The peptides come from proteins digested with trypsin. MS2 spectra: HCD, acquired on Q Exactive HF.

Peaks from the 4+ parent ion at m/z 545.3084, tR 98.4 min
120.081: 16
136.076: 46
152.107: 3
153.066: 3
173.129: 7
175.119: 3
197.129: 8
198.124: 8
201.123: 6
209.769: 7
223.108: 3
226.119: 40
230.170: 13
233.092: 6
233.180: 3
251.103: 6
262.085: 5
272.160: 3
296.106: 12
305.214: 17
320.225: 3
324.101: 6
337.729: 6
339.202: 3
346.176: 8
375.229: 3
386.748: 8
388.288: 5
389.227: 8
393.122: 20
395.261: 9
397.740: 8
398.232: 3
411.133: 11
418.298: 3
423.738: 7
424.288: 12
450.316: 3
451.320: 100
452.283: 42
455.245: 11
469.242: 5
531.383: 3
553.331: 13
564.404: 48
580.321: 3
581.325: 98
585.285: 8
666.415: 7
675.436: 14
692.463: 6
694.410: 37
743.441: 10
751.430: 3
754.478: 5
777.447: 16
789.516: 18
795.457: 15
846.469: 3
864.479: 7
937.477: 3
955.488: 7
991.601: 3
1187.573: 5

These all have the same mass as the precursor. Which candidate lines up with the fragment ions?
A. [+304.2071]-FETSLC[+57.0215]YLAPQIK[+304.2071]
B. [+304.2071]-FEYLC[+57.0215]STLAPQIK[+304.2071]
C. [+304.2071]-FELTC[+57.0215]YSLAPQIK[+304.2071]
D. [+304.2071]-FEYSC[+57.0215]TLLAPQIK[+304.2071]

The answer is C, [+304.2071]-FELTC[+57.0215]YSLAPQIK[+304.2071]. Looking at matched b and y ions, we get 7 for A, 7 for B, 10 for C and 7 for D.

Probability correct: 0.99
Matched peaks: 120.081: Imm-F, 136.076: Imm-Y, 173.129: internal SL-CO, 198.124: internal PQ-CO, 201.123: internal SL, 223.108: internal YS-CO, 226.119: internal PQ, 233.092: internal YS-H2O, 251.103: internal YS, 262.085: internal TC[+57.0215], 272.160: internal SLA, 296.106: internal C[+57.0215]Y-CO, 305.214: tag ion, 324.101: internal C[+57.0215]Y, 339.202: internal PQI, 386.748: y_4-NH3²⁺, 393.122: internal C[+57.0215]YS-H2O, 395.261: y_4²⁺, 411.133: internal C[+57.0215]YS, 424.288: a_1, 451.320: y_1, 452.283: b_1, 553.331: a_2, 564.404: y_2, 581.325: b_2, 666.415: a_3, 675.436: y_3-NH3, 692.463: y_3, 694.410: b_3, 777.447: b_4-H2O, 789.516: y_4, 795.457: b_4, 937.477: b_5-H2O, 955.488: b_5, 1187.573: b_7-H2O